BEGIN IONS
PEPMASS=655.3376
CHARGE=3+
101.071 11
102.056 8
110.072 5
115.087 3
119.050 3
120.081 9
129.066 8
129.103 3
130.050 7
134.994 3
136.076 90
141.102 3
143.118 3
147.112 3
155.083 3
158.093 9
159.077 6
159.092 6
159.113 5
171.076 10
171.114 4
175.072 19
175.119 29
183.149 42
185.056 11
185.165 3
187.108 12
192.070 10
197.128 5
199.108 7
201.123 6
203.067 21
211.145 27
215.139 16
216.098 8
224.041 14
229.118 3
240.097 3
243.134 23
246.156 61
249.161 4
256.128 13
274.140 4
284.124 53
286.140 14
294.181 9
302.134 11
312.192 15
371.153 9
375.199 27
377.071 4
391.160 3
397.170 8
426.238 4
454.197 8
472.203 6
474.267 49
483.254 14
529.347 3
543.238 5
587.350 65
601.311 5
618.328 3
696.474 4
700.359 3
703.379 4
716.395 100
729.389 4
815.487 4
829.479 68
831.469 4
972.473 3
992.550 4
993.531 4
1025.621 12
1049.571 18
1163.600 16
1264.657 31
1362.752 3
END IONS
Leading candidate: DSVSTPLTNGYIEIVEAR
Confidence: 99%
Chemical formula: C85H138N22O31
Intensity explained: 81%
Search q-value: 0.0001
Species: Bacillus subtilis
Observed mass: 1962.991 Da
Order not fixed by the main ion series: D1-S2, S4-L7
Fragment annotation: 716.395 = y6; 136.076 = imm Y; 829.479 = y7; 587.350 = y5; 246.156 = y2; 284.124 = b3-H2O; 474.267 = y4; 183.149 = internal PL-CO; 1264.657 = y11; 175.119 = y1; 375.199 = y3; 211.145 = internal PL; 243.134 = internal IE; 203.067 = b2; 175.072 = a2; 1049.571 = y9; 215.139 = internal LT; 1163.600 = y10; 312.192 = internal TPL; 286.140 = internal STP; 483.254 = internal PLTNG; 187.108 = internal SV; 185.056 = b2-H2O; 302.134 = b3; 294.181 = y5 2+; 158.093 = y1-NH3; 371.153 = b4-H2O; 102.056 = imm E; 216.098 = internal TN; 199.108 = internal TP; 472.203 = b5-H2O; 201.123 = internal VE-CO; 197.128 = internal LT-H2O; 159.113 = internal SV-CO; 426.238 = internal PLTN; 274.140 = a3; 171.114 = internal TP-CO; 992.550 = y8; 729.389 = y13-NH3 2+; 229.118 = internal VE; 972.473 = b10; 700.359 = b7

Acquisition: The material is from Bacillus subtilis subsp. subtilis str. 168. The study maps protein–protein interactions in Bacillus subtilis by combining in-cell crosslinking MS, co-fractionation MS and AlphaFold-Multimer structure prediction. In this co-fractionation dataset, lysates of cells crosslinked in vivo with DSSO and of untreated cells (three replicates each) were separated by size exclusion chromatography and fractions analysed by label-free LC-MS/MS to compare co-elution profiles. Protease: trypsin. The measurements were made on Q Exactive.